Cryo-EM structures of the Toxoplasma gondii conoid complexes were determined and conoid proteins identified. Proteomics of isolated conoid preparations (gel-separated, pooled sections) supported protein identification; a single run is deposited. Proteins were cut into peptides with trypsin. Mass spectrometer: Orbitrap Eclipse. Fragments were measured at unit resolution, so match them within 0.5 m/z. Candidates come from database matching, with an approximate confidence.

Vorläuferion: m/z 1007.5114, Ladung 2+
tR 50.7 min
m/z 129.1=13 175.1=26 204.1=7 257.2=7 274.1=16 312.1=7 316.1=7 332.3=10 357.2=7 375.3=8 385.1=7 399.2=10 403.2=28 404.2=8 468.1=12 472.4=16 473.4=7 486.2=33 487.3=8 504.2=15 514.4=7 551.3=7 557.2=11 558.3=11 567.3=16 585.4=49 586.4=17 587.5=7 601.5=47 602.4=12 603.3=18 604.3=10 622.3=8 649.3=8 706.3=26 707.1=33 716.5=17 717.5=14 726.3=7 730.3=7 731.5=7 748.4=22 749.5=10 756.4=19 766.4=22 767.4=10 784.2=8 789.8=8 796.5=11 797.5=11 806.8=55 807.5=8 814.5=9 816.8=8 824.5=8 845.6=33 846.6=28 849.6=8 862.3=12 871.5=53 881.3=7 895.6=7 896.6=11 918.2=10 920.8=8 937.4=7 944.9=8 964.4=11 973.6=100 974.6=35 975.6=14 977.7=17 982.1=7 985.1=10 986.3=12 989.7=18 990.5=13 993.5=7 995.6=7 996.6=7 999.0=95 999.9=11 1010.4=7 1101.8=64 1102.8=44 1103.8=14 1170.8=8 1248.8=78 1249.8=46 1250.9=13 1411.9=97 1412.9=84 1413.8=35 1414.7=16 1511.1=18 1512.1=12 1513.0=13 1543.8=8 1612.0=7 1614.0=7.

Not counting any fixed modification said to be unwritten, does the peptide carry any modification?
No.

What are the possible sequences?
1. SGEETVYFKKEDEALLR, probability 99%

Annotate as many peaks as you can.
175.1 -> y1, 257.2 -> b3-17, 274.1 -> b3, 375.3 -> a4, 403.2 -> b4, 404.2 -> b4 iso1, 472.4 -> y4, 486.2 -> b5-18, 504.2 -> b5, 585.4 -> b6-18 or b10^2, 601.5 -> y5, 602.4 -> y5 iso1, 603.3 -> b6, 716.5 -> y6, 748.4 -> b7-18, 749.5 -> b7-18 iso1, 766.4 -> b7, 767.4 -> b7 iso1, 806.8 -> y13^2, 807.5 -> b14^2, 845.6 -> y7, 895.6 -> b8-18, 920.8 -> b16^2, 964.4 -> y16^2, 973.6 -> y8, 974.6 -> y8 iso1, 999.0 -> precursor-18^2, 1101.8 -> y9, 1102.8 -> y9 iso1, 1248.8 -> y10, 1249.8 -> y10 iso1, 1411.9 -> y11, 1412.9 -> y11 iso1, 1511.1 -> y12, 1512.1 -> y12 iso1, 1612.0 -> y13, 1614.0 -> b14

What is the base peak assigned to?
The peak at m/z 973.6 belongs to y8, i.e. the last 8 residues (KEDEALLR), charge 1+.

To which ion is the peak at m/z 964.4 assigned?
The ion observed at m/z 964.4 is y16^2. It represents the last 16 residues (GEETVYFKKEDEALLR), charge 2+.

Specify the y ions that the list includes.
y1, y4, y5, y6, y7, y8, y9, y10, y11, y12, y13 and y16.

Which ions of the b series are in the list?
b3, b4, b5, b6, b7, b14 and b16.